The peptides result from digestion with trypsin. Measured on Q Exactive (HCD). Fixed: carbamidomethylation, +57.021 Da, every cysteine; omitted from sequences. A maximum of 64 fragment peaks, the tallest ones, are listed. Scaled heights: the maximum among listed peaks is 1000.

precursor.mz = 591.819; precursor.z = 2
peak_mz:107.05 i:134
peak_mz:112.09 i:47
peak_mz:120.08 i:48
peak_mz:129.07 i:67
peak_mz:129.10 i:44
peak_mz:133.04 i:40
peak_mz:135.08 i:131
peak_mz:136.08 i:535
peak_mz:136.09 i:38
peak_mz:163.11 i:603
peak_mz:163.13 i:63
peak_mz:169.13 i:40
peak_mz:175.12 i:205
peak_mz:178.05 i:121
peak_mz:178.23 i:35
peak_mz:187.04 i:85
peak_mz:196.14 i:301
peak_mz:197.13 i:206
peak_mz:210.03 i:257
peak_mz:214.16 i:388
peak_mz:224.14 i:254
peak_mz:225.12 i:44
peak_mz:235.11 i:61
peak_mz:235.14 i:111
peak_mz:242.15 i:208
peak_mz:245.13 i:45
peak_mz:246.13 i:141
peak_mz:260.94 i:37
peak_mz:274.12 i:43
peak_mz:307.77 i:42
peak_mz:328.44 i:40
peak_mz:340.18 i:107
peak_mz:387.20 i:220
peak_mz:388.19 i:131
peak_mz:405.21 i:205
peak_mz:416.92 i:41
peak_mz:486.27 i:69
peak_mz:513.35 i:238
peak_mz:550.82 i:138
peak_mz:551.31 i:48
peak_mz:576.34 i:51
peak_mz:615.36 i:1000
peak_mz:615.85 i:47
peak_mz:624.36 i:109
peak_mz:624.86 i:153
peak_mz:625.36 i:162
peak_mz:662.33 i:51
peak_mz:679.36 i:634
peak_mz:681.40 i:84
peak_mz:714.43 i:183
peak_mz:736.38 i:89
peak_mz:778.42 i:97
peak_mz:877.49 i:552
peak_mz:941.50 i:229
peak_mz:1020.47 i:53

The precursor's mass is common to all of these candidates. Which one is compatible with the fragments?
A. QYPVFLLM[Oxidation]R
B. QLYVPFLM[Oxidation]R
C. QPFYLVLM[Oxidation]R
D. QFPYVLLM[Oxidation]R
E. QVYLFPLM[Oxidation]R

QLYVPFLM[Oxidation]R, listed as B.

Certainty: highly likely, 95%
Fragment assignments: 175.12 y1, 679.36 y5, 340.18 y5(2+), 778.42 y6, 941.50 y7, 242.15 b2, 405.21 b3, 615.36 y5-64, 662.33 y5-17, 714.43 y6-64, 877.49 y7-64, 224.14 b2-18, 225.12 b2-17, 387.20 b3-18, 388.19 b3-17, 486.27 b4-18, 214.16 a2, 112.09 Imm-R-17, 120.08 Imm-F, 136.08 Imm-Y